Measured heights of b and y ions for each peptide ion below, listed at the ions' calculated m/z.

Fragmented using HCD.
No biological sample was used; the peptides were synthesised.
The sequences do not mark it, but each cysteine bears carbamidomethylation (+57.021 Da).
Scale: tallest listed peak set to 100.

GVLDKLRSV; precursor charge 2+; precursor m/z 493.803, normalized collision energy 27
118.09	4	y1
157.10	22	b2
205.12	2	y2
270.18	10	b3
301.70	7	y5^2+
359.22	15	y6^2+
361.22	9	y3
385.21	8	b4
391.75	15	b7^2+
415.76	100	y7^2+
435.26	7	b8^2+
465.29	10	y8^2+
474.30	27	y4
513.30	2	b5
602.40	32	y5
626.39	5	b6
717.43	57	y6
782.49	2	b7
830.51	44	y7

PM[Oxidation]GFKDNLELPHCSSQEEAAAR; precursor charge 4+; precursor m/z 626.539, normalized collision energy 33
175.12	42	y1
194.62	6	y4^2+
245.10	29	b2
246.16	19	y2
302.12	6	b3
317.19	33	y3
388.23	100	y4
403.68	8	b7^2+
449.19	21	b4
460.22	14	b8^2+
465.90	11	b12^3+
517.27	92	y5
519.24	10	b13^3+
524.74	18	b9^2+
548.25	11	b14^3+
577.28	20	b5
581.28	32	b10^2+
623.27	47	y11^2+
629.81	14	b11^2+
646.32	93	y6
671.79	98	y12^2+
685.66	7	y18^3+
692.31	11	b6
698.34	23	b12^2+
753.69	14	y20^3+
792.86	24	y14^2+
802.70	14	y21^3+
806.35	10	b7
821.87	9	b14^2+
849.40	14	y15^2+
861.41	50	y8
929.42	16	b16^2+
948.44	72	y9
993.94	8	b17^2+
1048.48	9	b9
1108.47	53	y10
1161.56	23	b10
1245.53	14	y11
1342.58	14	y12

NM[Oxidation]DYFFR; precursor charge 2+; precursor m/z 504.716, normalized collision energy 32
175.12	24	y1
262.09	16	b2
316.66	1	y4^2+
322.19	40	y2
377.11	6	b3
447.69	2	y6^2+
469.26	64	y3
540.18	1	b4
632.32	100	y4
747.35	76	y5
894.38	3	y6

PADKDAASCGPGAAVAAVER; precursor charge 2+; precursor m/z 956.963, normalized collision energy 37
169.10	19	b2
175.12	39	y1
284.12	56	b3
304.16	9	y2
403.23	11	y3
412.22	25	b4
474.27	16	y4
527.25	25	b5
545.30	27	y5
598.28	25	b6
644.37	13	y6
669.32	21	b7
715.41	22	y7
756.35	8	b8
786.45	13	y8
815.40	6	y17^2+
843.47	9	y9
916.38	4	b9
940.52	50	y10
997.54	67	y11
1157.57	45	y12
1244.61	100	y13
1315.64	58	y14
1386.68	42	y15
1501.71	35	y16

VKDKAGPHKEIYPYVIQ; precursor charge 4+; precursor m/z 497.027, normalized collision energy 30
147.08	100	y1
228.17	5	b2
260.16	16	y2
343.20	4	b3
417.24	2	b8^2+
456.25	4	b12^3+
471.29	2	b4
488.61	28	b13^3+
522.29	4	y4
542.33	3	b5
542.96	34	b14^3+
575.98	27	b15^3+
599.35	4	b6
602.35	4	b11^2+
613.68	2	b16^3+
619.34	4	y5
683.88	23	b12^2+
732.40	9	b13^2+
813.94	74	b14^2+
833.46	2	b8
863.47	61	b15^2+
1203.68	2	b11
1366.75	4	b12

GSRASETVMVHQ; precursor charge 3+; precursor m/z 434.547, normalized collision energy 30
147.08	100	y1
230.12	2	b5^2+
257.63	2	y4^2+
284.14	34	y2
301.16	2	b3
307.16	1	y5^2+
345.16	3	b7^2+
372.20	6	b4
383.20	14	y3
459.23	5	b5
514.24	33	y4
588.27	18	b6
613.31	10	y5
689.32	21	b7
714.36	3	y6
788.39	5	b8

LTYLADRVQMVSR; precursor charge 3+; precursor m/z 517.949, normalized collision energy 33
175.12	12	y1
215.14	11	b2
262.15	1	y2
360.20	5	y6^2+
378.20	1	b3
438.25	17	y7^2+
492.26	2	y4
495.76	7	y8^2+
531.28	40	y9^2+
587.82	50	y10^2+
620.32	2	y5
669.35	100	y11^2+
719.39	9	y6
719.88	46	y12^2+

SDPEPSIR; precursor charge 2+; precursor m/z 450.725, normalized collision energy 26
175.12	1	y1
203.07	10	b2
236.65	2	y4^2+
288.20	1	y2
300.12	1	b3
349.70	100	y6^2+
375.24	1	y3
407.21	2	y7^2+
429.16	2	b4
472.29	41	y4
601.33	4	y5
698.38	26	y6
813.41	1	y7

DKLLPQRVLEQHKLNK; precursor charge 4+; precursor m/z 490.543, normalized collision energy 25
147.11	21	y1
244.13	14	b2
320.20	8	y5^2+
357.21	14	b3
384.23	14	y6^2+
470.30	9	b4
497.29	52	y12^3+
534.99	38	y13^3+
567.01	11	b14^3+
572.68	100	y14^3+
596.86	16	b10^2+
605.02	10	b15^3+
615.38	12	y15^3+

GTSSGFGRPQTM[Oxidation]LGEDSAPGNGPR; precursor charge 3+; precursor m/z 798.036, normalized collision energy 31
159.08	17	b2
175.12	16	y1
272.17	39	y2
299.16	19	y6^2+
329.19	9	y3
443.24	6	y4
500.26	12	y5
597.31	100	y6
668.35	21	y7
750.35	18	b8
755.38	61	y8
870.41	41	y9
928.44	14	y18^2+
1030.48	8	y20^2+
1056.47	45	y11
1074.00	9	y21^2+
1169.55	16	y12

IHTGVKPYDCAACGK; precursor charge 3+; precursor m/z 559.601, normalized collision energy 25
147.11	1	y1
204.13	2	y2
251.15	35	b2
352.20	4	b3
364.16	2	y3
435.20	2	y4
448.75	1	b8^2+
506.27	2	b9^2+
508.29	1	b5
521.21	9	y9^2+
585.26	5	y10^2+
586.28	1	b10^2+
621.80	1	b11^2+
634.79	1	y11^2+
636.38	1	b6
657.32	1	b12^2+
663.30	14	y12^2+
666.27	4	y6
713.83	100	y13^2+
765.85	1	b14^2+
781.30	3	y7
782.36	5	y14^2+
944.36	1	y8
1041.41	13	y9

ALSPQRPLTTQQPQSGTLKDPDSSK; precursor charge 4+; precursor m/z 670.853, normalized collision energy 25
147.11	6	y1
185.13	45	b2
272.16	22	b3
297.16	9	y8^3+
321.18	4	y3
453.90	6	y13^3+
533.26	29	y5
539.27	3	y15^3+
567.79	3	y11^2+
661.36	6	b12^2+
680.34	60	y13^2+
744.37	17	y14^2+
771.40	10	y21^3+
776.38	5	y7
803.75	67	y22^3+
808.40	4	y15^2+
832.76	100	y23^3+
858.92	6	y16^2+